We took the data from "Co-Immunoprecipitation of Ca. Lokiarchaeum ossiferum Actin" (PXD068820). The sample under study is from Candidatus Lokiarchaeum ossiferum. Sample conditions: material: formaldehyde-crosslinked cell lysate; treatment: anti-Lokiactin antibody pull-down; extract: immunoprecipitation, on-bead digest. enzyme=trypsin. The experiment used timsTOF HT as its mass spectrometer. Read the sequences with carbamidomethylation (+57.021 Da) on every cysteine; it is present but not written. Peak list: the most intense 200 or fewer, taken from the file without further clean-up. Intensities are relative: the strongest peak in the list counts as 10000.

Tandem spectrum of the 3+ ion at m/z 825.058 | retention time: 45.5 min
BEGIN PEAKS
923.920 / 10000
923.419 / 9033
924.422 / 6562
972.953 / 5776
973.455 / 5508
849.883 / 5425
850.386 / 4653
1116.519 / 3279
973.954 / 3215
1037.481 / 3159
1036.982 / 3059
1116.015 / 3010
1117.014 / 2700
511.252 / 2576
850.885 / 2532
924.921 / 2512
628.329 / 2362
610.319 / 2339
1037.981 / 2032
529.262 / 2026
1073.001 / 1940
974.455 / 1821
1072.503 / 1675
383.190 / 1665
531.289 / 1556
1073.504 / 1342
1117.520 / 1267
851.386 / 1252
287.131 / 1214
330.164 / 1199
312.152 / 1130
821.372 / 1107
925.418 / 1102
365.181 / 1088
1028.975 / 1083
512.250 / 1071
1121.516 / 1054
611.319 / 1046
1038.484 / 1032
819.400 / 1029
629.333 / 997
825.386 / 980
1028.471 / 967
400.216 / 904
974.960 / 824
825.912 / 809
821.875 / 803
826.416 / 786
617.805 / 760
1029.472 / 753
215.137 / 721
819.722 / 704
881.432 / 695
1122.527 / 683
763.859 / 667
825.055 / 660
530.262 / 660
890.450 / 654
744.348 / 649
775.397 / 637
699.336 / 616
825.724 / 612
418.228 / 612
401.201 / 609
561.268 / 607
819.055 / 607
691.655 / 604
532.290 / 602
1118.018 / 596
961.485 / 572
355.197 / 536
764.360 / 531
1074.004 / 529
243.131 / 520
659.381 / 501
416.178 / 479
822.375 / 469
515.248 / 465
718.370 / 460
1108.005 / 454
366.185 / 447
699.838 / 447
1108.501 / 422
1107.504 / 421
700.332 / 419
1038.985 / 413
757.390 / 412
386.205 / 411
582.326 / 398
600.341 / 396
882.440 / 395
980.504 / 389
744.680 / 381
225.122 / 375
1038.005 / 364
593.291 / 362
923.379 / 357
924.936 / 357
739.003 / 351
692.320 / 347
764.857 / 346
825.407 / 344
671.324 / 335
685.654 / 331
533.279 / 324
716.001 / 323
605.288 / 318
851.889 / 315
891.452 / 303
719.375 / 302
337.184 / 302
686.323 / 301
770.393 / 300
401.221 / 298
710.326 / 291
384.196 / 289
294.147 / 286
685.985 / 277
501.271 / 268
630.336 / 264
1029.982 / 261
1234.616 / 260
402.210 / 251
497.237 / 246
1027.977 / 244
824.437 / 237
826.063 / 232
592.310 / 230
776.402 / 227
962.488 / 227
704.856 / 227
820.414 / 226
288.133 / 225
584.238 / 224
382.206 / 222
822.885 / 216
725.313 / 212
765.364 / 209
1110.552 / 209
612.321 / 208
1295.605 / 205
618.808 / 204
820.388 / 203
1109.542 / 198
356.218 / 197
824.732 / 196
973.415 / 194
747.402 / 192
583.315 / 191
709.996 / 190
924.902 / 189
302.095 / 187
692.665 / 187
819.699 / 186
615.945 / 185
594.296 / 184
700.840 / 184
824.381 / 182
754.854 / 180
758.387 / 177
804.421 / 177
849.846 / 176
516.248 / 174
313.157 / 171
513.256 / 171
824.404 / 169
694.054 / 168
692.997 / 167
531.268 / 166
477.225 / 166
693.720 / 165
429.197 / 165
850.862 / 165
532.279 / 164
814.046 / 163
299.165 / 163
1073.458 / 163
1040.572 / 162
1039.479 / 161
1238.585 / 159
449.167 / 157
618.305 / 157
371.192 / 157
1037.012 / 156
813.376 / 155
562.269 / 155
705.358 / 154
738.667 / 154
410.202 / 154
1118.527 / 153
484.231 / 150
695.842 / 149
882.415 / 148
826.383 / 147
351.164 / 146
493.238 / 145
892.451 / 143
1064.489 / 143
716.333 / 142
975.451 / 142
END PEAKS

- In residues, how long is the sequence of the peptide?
  Its length is 22 residues.

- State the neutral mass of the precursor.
  (m/z − 1.00728) × 3 = 2472.152 Da.

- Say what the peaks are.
    531.289 y5
  659.381 y6
  890.450 y8
  961.485 y9
  1121.516 y10
  561.268 y10++
  1234.616 y11
  617.805 y11++
  699.336 y12++
  763.859 y13++
  821.372 y14++
  849.883 y15++
  923.419 y16++
  972.953 y17++
  1036.982 y18++
  1072.503 y19++
  1116.015 y20++
  744.348 y20+++
  243.131 b2
  330.164 b3
  401.201 b4
  529.262 b5
  628.329 b6
  775.397 b7
  754.854 y13-H2O++
  1027.977 y18-H2O++
  1028.471 y18-NH3++
  1107.504 y20-NH3++
  225.122 b2-H2O
  312.152 b3-H2O
  383.190 b4-H2O
  511.252 b5-H2O
  610.319 b6-H2O
  757.390 b7-H2O
  215.137 a2
  747.402 a7
  819.055 precursor-H2O+++
  825.055 precursor+++
  386.205 int SAQV
  400.216 int LSAQ
  449.167 int FGDE
  313.157 b3-H2O isotope
  384.196 b4-H2O isotope
  401.221 int LSAQ isotope
  530.262 b5 isotope
  531.268 b5 2nd isotope
  532.290 y5 isotope
  611.319 b6-H2O isotope
  612.321 b6-H2O 2nd isotope
  618.305 y11++ isotope
  618.808 y11++ 2nd isotope
  629.333 b6 isotope
  630.336 b6 2nd isotope
  699.838 y12++ isotope
  744.680 y20+++ isotope
  758.387 b7-H2O isotope
  764.360 y13++ isotope
  764.857 y13++ 2nd isotope
  765.364 y13++ 3rd isotope
  776.402 b7 isotope
  821.875 y14++ isotope
  822.375 y14++ 2nd isotope
  825.386 precursor+++ isotope
  825.724 precursor+++ 2nd isotope
  826.063 precursor+++ 3rd isotope
  850.386 y15++ isotope
  850.885 y15++ 2nd isotope
  851.386 y15++ 3rd isotope
  891.452 y8 isotope
  892.451 y8 2nd isotope
  923.920 y16++ isotope
  924.422 y16++ 2nd isotope
  924.921 y16++ 3rd isotope
  962.488 y9 isotope
  973.455 y17++ isotope
  973.954 y17++ 2nd isotope
  974.455 y17++ 3rd isotope
  1028.975 y18-NH3++ isotope
  1029.472 y18-NH3++ 2nd isotope
  1029.982 y18-NH3++ 3rd isotope
  1037.481 y18++ isotope
  1037.981 y18++ 2nd isotope
  1038.484 y18++ 3rd isotope
  1073.001 y19++ isotope
  1073.504 y19++ 2nd isotope
  1074.004 y19++ 3rd isotope
  1108.005 y20-NH3++ isotope
  1108.501 y20-NH3++ 2nd isotope
  1116.519 y20++ isotope
  1117.014 y20++ 2nd isotope
  1117.520 y20++ 3rd isotope
  1122.527 y10 isotope

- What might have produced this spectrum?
  ELSAQVFGDEYICAACKPTTGR
Chance of being right: 99%
Other candidates: none close